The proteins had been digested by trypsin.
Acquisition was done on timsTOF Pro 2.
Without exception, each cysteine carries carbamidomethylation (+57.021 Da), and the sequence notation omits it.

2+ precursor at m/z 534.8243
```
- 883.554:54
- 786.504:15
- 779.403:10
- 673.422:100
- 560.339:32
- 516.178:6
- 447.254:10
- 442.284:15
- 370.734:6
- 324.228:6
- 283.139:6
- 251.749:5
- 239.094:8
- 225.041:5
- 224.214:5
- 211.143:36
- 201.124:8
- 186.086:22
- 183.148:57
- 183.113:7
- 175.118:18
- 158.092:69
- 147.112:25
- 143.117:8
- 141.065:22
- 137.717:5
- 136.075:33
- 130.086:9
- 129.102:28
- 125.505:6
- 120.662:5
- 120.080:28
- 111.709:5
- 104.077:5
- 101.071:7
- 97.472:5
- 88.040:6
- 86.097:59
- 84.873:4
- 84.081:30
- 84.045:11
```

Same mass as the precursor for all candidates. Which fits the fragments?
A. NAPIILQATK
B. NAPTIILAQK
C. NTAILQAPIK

The answer is A. The b and y ion matches total 9 for A, 6 for B and 1 for C.

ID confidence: 99%
Annotated peaks: 84.05 is immonium Q-NH3, 84.08 is immonium K-NH3, 86.10 is immonium L/I, 101.07 is immonium Q, 129.10 is y1-H2O, 130.09 is y1-NH3, 147.11 is y1, 158.09 is a2, 183.15 is int(PI-CO), 186.09 is b2, 211.14 is int(PI), 283.14 is b3, 324.23 is int(PII), 442.28 is y8^2, 447.25 is y4, 560.34 is y5, 673.42 is y6, 786.50 is y7, 883.55 is y8